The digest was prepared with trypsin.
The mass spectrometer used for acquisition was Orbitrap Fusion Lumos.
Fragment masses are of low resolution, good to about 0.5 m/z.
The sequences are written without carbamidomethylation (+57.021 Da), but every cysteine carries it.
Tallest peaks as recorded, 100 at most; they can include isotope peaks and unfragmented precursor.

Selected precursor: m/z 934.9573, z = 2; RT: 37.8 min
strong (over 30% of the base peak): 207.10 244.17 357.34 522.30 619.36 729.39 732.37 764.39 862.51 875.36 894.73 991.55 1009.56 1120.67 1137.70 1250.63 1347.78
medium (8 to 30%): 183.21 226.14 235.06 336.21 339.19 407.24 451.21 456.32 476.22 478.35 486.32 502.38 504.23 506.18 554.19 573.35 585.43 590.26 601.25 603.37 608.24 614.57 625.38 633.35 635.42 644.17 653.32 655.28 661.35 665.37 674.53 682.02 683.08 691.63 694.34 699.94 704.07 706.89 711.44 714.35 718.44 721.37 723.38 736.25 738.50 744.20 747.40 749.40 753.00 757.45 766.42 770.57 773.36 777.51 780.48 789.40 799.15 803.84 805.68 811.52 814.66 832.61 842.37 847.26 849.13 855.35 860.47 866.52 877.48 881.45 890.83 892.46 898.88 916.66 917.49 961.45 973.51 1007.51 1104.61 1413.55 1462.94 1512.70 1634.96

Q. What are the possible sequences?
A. AYGDDPLQFGADYVIPK - high

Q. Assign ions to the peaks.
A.
- 207.10: a2
- 226.14: y2-H2O
- 235.06: b2
- 244.17: y2
- 339.19: y3-H2O
- 357.34: y3
- 407.24: b4
- 456.32: y4
- 504.23: b5-H2O
- 522.30: b5
- 601.25: b6-H2O
- 619.36: y5 or b6
- 674.53: y12 2+
- 714.35: b7-H2O
- 732.37: b7
- 789.40: y14 2+
- 842.37: b8-H2O
- 860.47: b8
- 862.51: y8
- 1007.51: b9
- 1009.56: y9
- 1137.70: y10
- 1250.63: y11
- 1347.78: y12
- 1413.55: b13
- 1462.94: y13
- 1512.70: b14
- 1634.96: y15

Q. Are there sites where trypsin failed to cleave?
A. Count: 0.